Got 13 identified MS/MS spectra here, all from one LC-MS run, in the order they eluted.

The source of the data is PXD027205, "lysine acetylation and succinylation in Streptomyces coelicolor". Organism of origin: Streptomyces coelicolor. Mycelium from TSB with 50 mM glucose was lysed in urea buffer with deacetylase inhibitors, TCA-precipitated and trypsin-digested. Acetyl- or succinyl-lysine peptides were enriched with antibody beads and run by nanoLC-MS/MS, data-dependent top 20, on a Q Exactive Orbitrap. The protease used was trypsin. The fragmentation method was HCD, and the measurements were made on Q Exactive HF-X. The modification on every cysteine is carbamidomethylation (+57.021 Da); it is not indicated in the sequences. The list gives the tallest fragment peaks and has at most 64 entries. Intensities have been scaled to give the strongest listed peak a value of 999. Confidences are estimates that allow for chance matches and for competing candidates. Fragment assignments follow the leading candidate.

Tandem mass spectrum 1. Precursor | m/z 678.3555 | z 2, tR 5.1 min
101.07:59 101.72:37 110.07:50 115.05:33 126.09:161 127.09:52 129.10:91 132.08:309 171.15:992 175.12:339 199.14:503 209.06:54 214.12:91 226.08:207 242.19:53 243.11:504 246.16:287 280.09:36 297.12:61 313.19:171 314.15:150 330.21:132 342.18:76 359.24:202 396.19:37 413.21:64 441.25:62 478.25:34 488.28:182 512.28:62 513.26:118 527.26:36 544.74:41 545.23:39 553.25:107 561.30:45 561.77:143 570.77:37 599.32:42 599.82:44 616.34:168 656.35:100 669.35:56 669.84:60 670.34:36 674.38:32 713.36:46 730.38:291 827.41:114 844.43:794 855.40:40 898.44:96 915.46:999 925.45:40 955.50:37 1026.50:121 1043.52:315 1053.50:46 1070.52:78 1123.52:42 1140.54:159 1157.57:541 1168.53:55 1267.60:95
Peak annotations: 175.12 is y1; 246.16 is y2; 359.24 is y3; 488.28 is y4; 616.34 is y5; 730.38 is y6; 844.43 is y7; 915.46 is y8; 1043.52 is y9; 1157.57 is y10; 199.14 is b2; 313.19 is b3; 512.28 is b5; 599.32 is y5-NH3; 713.36 is y6-NH3; 827.41 is y7-NH3; 898.44 is y8-NH3; 1026.50 is y9-NH3; 513.26 is y9-H2O++; 1140.54 is y10-NH3; 570.77 is y10-NH3++; 171.15 is a2; 669.35 is parent-H2O++; 669.84 is parent-NH3++; 214.12 is int. VN; 243.11 is int. NQ; 314.15 is int. NQA; 342.18 is int. VNQ; 413.21 is int. VNQA; 101.07 is Imm-Q
First choice: VVNQANNQELAR (confidence 99%)

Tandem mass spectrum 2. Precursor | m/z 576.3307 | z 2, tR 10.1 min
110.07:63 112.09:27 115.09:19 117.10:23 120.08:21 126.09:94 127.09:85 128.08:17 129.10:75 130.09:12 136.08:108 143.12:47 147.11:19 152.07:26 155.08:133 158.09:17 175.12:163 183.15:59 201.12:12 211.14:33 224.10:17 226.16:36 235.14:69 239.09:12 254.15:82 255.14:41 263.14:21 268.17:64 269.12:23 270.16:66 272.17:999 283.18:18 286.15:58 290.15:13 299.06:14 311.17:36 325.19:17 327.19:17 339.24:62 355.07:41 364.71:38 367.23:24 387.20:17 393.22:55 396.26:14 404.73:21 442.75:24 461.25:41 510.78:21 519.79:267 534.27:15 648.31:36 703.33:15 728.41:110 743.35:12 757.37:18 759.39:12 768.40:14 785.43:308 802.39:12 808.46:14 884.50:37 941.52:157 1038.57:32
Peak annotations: 175.12 is y1; 461.25 is y4; 728.41 is y6; 364.71 is y6++; 785.43 is y7; 393.22 is y7++; 884.50 is y8; 442.75 is y8++; 941.52 is y9; 1038.57 is y10; 519.79 is y10++; 211.14 is b2; 268.17 is b3; 367.23 is b4; 158.09 is y1-NH3; 286.15 is y2-NH3; 768.40 is y7-NH3; 510.78 is y10-H2O++; 183.15 is a2; 339.24 is a4; 254.15 is int. PGV; 311.17 is int. PGVG; 325.19 is int. GPK[+42.0106]; 112.09 is Imm-R-NH3; 126.09 is Imm-K(ac)-NH3; 143.12 is Imm-K(ac)
First choice: LPGVGPK[+42.0106]SAQR (confidence 99%)

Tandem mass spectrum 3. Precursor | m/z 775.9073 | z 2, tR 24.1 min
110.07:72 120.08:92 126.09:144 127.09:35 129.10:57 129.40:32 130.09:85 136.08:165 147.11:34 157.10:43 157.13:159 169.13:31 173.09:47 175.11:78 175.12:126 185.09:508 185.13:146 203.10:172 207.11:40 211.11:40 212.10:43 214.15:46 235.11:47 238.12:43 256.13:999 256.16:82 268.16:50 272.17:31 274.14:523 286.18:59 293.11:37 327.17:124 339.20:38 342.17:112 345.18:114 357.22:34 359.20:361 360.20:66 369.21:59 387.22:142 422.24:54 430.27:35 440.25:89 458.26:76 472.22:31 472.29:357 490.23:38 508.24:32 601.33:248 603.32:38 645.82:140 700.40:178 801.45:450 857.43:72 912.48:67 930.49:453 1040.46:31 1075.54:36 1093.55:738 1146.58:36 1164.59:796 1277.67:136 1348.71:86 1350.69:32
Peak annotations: 175.12 is y1; 359.20 is y3; 472.29 is y4; 601.33 is y5; 700.40 is y6; 801.45 is y7; 930.49 is y8; 1093.55 is y9; 1164.59 is y10; 1277.67 is y11; 1348.71 is y12; 203.10 is b2; 274.14 is b3; 387.22 is b4; 458.26 is b5; 342.17 is y3-NH3; 912.48 is y8-H2O; 1075.54 is y9-H2O; 1146.58 is y10-H2O; 185.09 is b2-H2O; 256.13 is b3-H2O; 369.21 is b4-H2O; 440.25 is b5-H2O; 175.11 is a2; 430.27 is a5; 157.13 is int. AI-CO; 173.09 is int. TA; 185.13 is int. AI; 207.11 is int. AY-CO; 235.11 is int. AY; 256.16 is int. AIA; 268.16 is int. TAI-H2O; 286.18 is int. TAI; 293.11 is int. YE; 136.08 is Imm-Y
First choice: TTAIAYETVELPSR (confidence 99%)

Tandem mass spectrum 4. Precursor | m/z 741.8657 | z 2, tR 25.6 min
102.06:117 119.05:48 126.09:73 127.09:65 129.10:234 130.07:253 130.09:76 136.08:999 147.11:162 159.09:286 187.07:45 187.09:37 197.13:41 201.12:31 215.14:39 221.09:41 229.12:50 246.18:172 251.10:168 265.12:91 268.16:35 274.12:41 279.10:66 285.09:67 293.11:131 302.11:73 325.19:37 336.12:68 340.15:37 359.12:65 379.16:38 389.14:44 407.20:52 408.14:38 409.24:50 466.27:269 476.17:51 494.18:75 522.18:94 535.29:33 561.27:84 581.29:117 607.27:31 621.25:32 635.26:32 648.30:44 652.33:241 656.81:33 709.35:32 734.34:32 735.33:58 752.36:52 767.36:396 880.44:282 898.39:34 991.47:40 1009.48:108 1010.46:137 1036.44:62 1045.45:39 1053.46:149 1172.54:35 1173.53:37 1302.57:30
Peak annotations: 898.39 is y8; 1045.45 is y9; 656.81 is y12++; 268.16 is b2; 325.19 is b3; 648.30 is y12-NH3++; 102.06 is Imm-E; 126.09 is Imm-K(ac)-NH3
First choice: K[+42.0106]PGLFSEGSDTFR (confidence 90%)

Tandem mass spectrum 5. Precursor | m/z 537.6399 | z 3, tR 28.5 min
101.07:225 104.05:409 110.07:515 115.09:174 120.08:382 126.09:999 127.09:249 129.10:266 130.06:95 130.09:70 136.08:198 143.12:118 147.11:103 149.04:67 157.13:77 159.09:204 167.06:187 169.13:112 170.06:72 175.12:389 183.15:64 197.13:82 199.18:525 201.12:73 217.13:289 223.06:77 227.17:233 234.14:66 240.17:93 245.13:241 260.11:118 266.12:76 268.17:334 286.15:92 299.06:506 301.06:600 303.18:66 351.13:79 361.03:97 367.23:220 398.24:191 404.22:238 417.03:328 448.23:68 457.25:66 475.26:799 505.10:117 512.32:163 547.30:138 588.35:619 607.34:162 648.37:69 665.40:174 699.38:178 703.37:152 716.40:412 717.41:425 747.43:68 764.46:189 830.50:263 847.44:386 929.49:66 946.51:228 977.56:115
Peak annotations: 175.12 is y1; 303.18 is y2; 404.22 is y3; 475.26 is y4; 588.35 is y5; 716.40 is y6; 847.44 is y7; 946.51 is y8; 607.34 is y10++; 227.17 is b2; 398.24 is b4; 665.40 is b6; 764.46 is b7; 286.15 is y2-NH3; 457.25 is y4-H2O; 699.38 is y6-NH3; 929.49 is y8-NH3; 648.37 is b6-NH3; 747.43 is b7-NH3; 199.18 is a2; 367.23 is int. PK[+42.0106]V; 101.07 is Imm-Q; 104.05 is Imm-M; 126.09 is Imm-K(ac)-NH3; 143.12 is Imm-K(ac)
First choice: LIGNPK[+42.0106]VMQIATQR (confidence 99%)

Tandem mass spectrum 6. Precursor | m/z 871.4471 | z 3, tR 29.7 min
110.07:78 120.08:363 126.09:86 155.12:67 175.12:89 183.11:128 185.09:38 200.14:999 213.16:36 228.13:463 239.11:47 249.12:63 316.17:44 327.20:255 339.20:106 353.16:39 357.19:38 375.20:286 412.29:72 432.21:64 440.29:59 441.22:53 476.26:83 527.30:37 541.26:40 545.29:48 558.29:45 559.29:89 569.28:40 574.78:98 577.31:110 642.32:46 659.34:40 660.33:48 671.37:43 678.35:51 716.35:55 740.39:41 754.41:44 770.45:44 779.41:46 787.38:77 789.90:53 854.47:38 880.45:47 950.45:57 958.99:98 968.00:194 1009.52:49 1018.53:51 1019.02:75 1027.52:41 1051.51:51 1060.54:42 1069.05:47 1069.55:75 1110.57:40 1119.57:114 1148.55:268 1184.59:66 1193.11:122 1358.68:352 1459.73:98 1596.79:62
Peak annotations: 175.12 is y1; 441.22 is y3; 569.28 is y4; 716.35 is y5; 787.38 is y6; 950.45 is y7; 1051.51 is y8; 1148.55 is y9; 574.78 is y9++; 1358.68 is y11; 1459.73 is y12; 1596.79 is y13; 968.00 is y16++; 1018.53 is y17++; 1069.05 is y18++; 1119.57 is y19++; 1193.11 is y20++; 228.13 is b2; 375.20 is b3; 476.26 is b4; 577.31 is b5; 678.35 is b6; 789.90 is y13-H2O++; 958.99 is y16-H2O++; 1009.52 is y17-H2O++; 1060.54 is y18-NH3++; 1110.57 is y19-H2O++; 1184.59 is y20-NH3++; 357.19 is b3-H2O; 559.29 is b5-H2O; 660.33 is b6-H2O; 200.14 is a2; 239.11 is int. HT; 249.12 is int. FT; 339.20 is int. PAK[+42.0106]; 110.07 is Imm-H; 120.08 is Imm-F; 126.09 is Imm-K(ac)-NH3; 1069.55 is y18++ isotope
First choice: NLFTTTPAK[+42.0106]HTPLPTYAFQHER (confidence 99%)

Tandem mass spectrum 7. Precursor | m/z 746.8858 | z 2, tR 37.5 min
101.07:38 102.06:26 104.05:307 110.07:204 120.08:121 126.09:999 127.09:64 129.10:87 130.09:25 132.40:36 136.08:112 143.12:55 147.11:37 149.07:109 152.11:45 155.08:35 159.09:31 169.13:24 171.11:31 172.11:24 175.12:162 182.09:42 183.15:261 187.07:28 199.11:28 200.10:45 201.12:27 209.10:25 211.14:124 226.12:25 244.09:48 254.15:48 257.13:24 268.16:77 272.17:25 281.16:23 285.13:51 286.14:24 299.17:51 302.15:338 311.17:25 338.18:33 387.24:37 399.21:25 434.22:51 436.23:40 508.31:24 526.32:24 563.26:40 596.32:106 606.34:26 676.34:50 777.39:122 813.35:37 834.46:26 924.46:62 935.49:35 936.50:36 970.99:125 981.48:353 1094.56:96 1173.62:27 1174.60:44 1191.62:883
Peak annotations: 175.12 is y1; 434.22 is y3; 563.26 is y4; 676.34 is y5; 777.39 is y6; 924.46 is y7; 981.48 is y8; 1094.56 is y9; 1191.62 is y10; 596.32 is y10++; 302.15 is b2; 399.21 is b3; 1173.62 is y10-H2O; 285.13 is b2-NH3; 171.11 is int. LG; 183.15 is int. PL-CO; 211.14 is int. PL; 268.16 is int. K[+42.0106]P; 101.07 is Imm-Q; 102.06 is Imm-E; 104.05 is Imm-M; 120.08 is Imm-F; 126.09 is Imm-K(ac)-NH3; 143.12 is Imm-K(ac)
First choice: MK[+42.0106]PLGFTLEQMR (confidence 99%)

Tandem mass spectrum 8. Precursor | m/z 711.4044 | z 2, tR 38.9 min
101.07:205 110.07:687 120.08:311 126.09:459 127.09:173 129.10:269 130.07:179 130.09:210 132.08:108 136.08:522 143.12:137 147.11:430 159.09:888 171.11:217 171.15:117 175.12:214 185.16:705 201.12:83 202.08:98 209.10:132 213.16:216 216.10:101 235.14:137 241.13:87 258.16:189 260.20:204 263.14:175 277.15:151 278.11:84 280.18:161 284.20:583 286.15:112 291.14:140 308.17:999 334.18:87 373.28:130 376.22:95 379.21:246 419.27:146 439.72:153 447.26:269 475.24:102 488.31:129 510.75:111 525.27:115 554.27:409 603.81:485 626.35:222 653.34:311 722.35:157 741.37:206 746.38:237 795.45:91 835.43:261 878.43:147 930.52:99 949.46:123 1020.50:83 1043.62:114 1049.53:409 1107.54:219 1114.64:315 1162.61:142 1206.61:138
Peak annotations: 147.11 is y1; 260.20 is y2; 373.28 is y3; 488.31 is y4; 930.52 is y8; 1114.64 is y10; 626.35 is y11++; 308.17 is b2; 379.21 is b3; 722.35 is b6; 835.43 is b7; 1049.53 is b9; 525.27 is b9++; 1162.61 is b10; 129.10 is y1-H2O; 130.09 is y1-NH3; 291.14 is b2-NH3; 143.12 is a1; 280.18 is a2; 110.07 is Imm-H; 126.09 is Imm-K(ac)-NH3
First choice: K[+42.0106]HALDDLVDLIK (confidence 99%)

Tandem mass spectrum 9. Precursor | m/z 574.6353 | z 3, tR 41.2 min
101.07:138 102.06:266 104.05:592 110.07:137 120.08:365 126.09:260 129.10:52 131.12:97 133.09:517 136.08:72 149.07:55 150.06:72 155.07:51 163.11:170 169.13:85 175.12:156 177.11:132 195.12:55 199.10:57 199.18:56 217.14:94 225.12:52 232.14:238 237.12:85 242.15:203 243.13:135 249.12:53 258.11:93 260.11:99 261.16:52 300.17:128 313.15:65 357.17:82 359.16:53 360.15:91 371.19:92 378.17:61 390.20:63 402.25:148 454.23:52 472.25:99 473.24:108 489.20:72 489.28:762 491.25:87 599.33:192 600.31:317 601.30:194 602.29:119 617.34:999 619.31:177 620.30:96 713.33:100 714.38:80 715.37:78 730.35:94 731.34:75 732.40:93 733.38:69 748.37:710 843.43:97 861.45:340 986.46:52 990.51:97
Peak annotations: 175.12 is y1; 232.14 is y2; 402.25 is y3; 489.28 is y4; 617.34 is y5; 748.37 is y6; 990.51 is y8; 242.15 is b2; 371.19 is b3; 472.25 is b4; 619.31 is b5; 732.40 is b6; 861.45 is b7; 599.33 is y5-H2O; 600.31 is y5-NH3; 300.17 is y5-H2O++; 731.34 is y6-NH3; 225.12 is b2-NH3; 454.23 is b4-H2O; 601.30 is b5-H2O; 602.29 is b5-NH3; 714.38 is b6-H2O; 715.37 is b6-NH3; 843.43 is b7-H2O; 243.13 is int. LE; 249.12 is int. TF; 258.11 is int. QE; 260.11 is int. MQ; 261.16 is int. FL; 359.16 is int. QET; 360.15 is int. ETF-H2O; 378.17 is int. ETF; 491.25 is int. ETFL; 101.07 is Imm-Q; 102.06 is Imm-E; 104.05 is Imm-M; 120.08 is Imm-F; 126.09 is Imm-K(ac)-NH3
First choice: IQETFLELMQSK[+42.0106]GR (confidence 99%)

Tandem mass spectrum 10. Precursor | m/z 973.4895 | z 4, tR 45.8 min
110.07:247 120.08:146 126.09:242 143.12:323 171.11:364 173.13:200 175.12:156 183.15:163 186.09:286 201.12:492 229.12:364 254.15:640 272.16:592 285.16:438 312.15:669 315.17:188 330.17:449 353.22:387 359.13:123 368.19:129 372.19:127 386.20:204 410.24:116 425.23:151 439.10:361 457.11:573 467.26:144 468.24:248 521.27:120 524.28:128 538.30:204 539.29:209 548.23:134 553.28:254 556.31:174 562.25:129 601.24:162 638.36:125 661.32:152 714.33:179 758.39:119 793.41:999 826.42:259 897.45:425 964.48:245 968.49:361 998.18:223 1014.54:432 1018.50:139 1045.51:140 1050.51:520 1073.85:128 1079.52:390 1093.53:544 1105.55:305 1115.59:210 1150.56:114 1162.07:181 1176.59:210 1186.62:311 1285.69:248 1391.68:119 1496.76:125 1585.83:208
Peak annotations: 175.12 is y1; 826.42 is y7; 897.45 is y8; 968.49 is y9; 1105.55 is y10; 553.28 is y10++; 1176.59 is y11; 1585.83 is y15; 793.41 is y15++; 1093.53 is y20++; 1050.51 is y29+++; 1079.52 is y30+++; 171.11 is b2; 272.16 is b3; 556.31 is b6; 254.15 is b3-H2O; 353.22 is b4-H2O; 467.26 is b5-H2O; 468.24 is b5-NH3; 538.30 is b6-H2O; 539.29 is b6-NH3; 638.36 is b7-NH3; 143.12 is a2; 173.13 is int. TV-CO; 186.09 is int. NA; 201.12 is int. TV; 229.12 is int. DI; 285.16 is int. VNA; 312.15 is int. TDI-H2O; 315.17 is int. TVN; 330.17 is int. TDI; 372.19 is int. NAVS; 386.20 is int. TVNA; 410.24 is int. PAAK[+42.0106]; 601.24 is int. PWMAD; 110.07 is Imm-H; 120.08 is Imm-F; 126.09 is Imm-K(ac)-NH3
First choice: GITVNAVSPGTIETDIHPWMADPAAK[+42.0106]AHAAGFSVFNR (confidence 90%)

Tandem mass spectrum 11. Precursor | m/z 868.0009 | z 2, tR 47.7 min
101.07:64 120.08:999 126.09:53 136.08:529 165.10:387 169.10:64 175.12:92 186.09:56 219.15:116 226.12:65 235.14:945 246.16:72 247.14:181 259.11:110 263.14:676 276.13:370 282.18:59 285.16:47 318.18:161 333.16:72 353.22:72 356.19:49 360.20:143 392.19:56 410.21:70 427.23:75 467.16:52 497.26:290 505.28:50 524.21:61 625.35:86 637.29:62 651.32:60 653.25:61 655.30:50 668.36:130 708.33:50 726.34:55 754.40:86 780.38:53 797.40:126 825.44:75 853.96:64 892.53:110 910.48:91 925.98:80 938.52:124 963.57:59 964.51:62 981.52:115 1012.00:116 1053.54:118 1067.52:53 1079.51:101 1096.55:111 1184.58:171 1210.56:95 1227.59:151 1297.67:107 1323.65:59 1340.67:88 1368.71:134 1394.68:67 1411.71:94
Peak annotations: 892.53 is y7; 963.57 is y8; 247.14 is b2; 318.18 is b3; 219.15 is a2; 101.07 is Imm-Q; 120.08 is Imm-F; 126.09 is Imm-K(ac)-NH3
First choice: VFAVNAK[+42.0106]APFFIIQK (confidence 85%) or another sequence or form (confidence 15%)

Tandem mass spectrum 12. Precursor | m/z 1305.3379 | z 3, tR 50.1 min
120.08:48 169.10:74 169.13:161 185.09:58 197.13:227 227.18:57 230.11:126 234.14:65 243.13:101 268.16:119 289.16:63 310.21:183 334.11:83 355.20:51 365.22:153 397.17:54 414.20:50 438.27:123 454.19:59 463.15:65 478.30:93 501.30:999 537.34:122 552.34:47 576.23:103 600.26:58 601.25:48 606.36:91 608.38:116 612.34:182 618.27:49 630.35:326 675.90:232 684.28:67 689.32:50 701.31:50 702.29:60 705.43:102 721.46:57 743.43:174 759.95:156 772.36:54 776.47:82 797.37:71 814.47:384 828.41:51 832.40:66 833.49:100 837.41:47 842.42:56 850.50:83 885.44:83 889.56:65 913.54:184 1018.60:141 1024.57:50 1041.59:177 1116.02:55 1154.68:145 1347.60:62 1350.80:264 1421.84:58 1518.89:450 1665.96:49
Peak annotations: 234.14 is y2; 501.30 is y4; 630.35 is y5; 743.43 is y6; 814.47 is y7; 913.54 is y8; 1041.59 is y9; 1154.68 is y10; 1350.80 is y12; 675.90 is y12++; 1421.84 is y13; 1518.89 is y14; 759.95 is y14++; 1665.96 is y15; 833.49 is y15++; 230.11 is b2; 618.27 is b6; 832.40 is b8; 837.41 is b16++; 612.34 is y5-H2O; 1024.57 is y9-NH3; 414.20 is b4-H2O; 600.26 is b6-H2O; 601.25 is b6-NH3; 701.31 is b7-H2O; 702.29 is b7-NH3; 1347.60 is b13-NH3; 772.36 is b15-NH3++; 828.41 is b16-H2O++; 885.44 is b17-NH3++; 1116.02 is b21-H2O++; 169.10 is int. PA; 169.13 is int. PV-CO; 185.09 is int. SP; 197.13 is int. PV; 227.18 is int. IL; 243.13 is int. LE; 268.16 is int. PK[+42.0106]; 310.21 is int. PVI; 334.11 is int. SMD; 355.20 is int. PK[+42.0106]S; 365.22 is int. PAPV; 438.27 is int. PVIQ; 463.15 is int. ESMD; 478.30 is int. PAPVI; 537.34 is int. PVIQV; 552.34 is int. PVILE; 606.36 is int. PAPVIQ; 608.38 is int. PVIQVA; 120.08 is Imm-F
First choice: QTTTGETLSDDKSPVILESMDFPAPVIQVAIEPK[+42.0106]SK (confidence 90%)

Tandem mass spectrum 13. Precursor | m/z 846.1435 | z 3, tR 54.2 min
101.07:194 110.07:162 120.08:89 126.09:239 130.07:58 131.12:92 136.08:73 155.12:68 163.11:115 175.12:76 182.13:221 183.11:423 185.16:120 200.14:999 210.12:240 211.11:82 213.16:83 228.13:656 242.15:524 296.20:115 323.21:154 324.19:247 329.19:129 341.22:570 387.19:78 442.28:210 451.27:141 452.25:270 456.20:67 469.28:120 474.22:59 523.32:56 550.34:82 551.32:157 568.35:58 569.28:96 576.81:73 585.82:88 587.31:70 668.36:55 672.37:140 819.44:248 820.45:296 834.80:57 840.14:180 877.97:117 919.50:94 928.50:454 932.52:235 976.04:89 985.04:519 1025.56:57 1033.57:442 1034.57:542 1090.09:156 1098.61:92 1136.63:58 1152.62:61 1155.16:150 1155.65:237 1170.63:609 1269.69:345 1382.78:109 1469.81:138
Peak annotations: 175.12 is y1; 329.19 is y3; 442.28 is y4; 672.37 is y6; 819.44 is y7; 932.52 is y8; 1033.57 is y9; 1170.63 is y10; 585.82 is y10++; 1269.69 is y11; 1382.78 is y12; 1469.81 is y13; 820.45 is y14++; 877.97 is y15++; 928.50 is y16++; 985.04 is y17++; 1034.57 is y18++; 1098.61 is y19++; 1155.16 is y20++; 228.13 is b2; 341.22 is b3; 469.28 is b4; 568.35 is b5; 1152.62 is y10-H2O; 576.81 is y10-H2O++; 919.50 is y16-H2O++; 976.04 is y17-H2O++; 1025.56 is y18-H2O++; 1090.09 is y19-NH3++; 210.12 is b2-H2O; 211.11 is b2-NH3; 323.21 is b3-H2O; 324.19 is b3-NH3; 451.27 is b4-H2O; 452.25 is b4-NH3; 550.34 is b5-H2O; 551.32 is b5-NH3; 1136.63 is b10-H2O; 101.07 is a1; 200.14 is a2; 840.14 is parent-H2O+++; 185.16 is int. VL-CO; 213.16 is int. VL; 242.15 is int. LQ; 387.19 is int. TDK[+42.0106]; 474.22 is int. TDK[+42.0106]S; 110.07 is Imm-H; 120.08 is Imm-F; 126.09 is Imm-K(ac)-NH3
First choice: QVLQVITDK[+42.0106]SIVHTLFTEIGPR (confidence 99%)